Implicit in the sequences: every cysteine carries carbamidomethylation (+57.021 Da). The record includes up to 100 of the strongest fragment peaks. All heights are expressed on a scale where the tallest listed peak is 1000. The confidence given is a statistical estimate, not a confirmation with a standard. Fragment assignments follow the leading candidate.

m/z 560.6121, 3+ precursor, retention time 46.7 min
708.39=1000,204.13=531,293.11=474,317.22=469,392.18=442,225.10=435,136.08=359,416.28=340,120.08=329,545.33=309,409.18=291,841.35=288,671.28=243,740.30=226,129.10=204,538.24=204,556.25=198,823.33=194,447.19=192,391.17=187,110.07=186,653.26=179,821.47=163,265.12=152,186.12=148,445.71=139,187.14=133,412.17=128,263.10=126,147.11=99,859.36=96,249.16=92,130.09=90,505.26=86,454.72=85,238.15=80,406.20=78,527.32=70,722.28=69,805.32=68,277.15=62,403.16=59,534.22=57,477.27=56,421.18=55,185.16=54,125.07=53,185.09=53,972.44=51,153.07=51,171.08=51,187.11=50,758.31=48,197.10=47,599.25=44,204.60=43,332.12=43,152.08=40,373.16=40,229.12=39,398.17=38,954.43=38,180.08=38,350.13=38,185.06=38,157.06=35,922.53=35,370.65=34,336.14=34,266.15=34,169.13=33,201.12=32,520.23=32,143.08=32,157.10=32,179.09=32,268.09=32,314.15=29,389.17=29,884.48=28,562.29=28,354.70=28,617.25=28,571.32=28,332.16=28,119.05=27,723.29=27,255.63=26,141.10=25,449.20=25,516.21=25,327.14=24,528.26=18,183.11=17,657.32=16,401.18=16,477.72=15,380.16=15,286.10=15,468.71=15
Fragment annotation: y1 147.11, y2 204.13, y3 317.22, y4 416.28, y5 545.33, y6 708.39, y6 2+ 354.70, y7 821.47, y8 922.53, b2 225.10, b4 409.18, b5 556.25, b6 671.28, b6 2+ 336.14, b7 758.31, b8 859.36, b9 972.44, y1-H2O 129.10, y1-NH3 130.09, y2-H2O 186.12, y2-NH3 187.11, y5-H2O 527.32, b4-H2O 391.17, b5-H2O 538.24, b6-H2O 653.26, b6-H2O 2+ 327.14, b7-H2O 740.30, b7-H2O 2+ 370.65, b8-H2O 841.35, b8-H2O 2+ 421.18, b9-H2O 954.43, b9-H2O 2+ 477.72, a2 197.10, internal SP-CO 157.10, internal SP 185.09, internal EV-CO 201.12, internal EV 229.12, internal IY-CO 249.16, internal FN(deam) 263.10, internal YE-CO 265.12, internal IY 277.15, internal YE 293.11, internal PSF-H2O 314.15, internal SFN(deam)-H2O 332.12, internal PSF 332.16, internal SFN(deam) 350.13, internal YEV 392.18, internal IYE 406.20, internal PSFN(deam) 447.19, internal IYEV 505.26, internal PSFN(deam)S 534.22, Imm-H 110.07, Imm-F 120.08, Imm-Y 136.08
Match: HSPSFN(deam)STIYEVIGK
ID confidence: 0.99
PTMs: deamidation on N6
Elemental formula: C76H114N18O25
Precursor error: -3.4 ppm
Intensity explained: 81%
Bonds covered: 12 of 14
Source protein: Natural killer cell receptor 2B4 (CD244, Q9BZW8)
Protein positions: 333-347
Species: Homo sapiens
Neutral mass: 1678.814 Da

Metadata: In terms of species, the sample is from Homo sapiens. Fragmentation = HCD.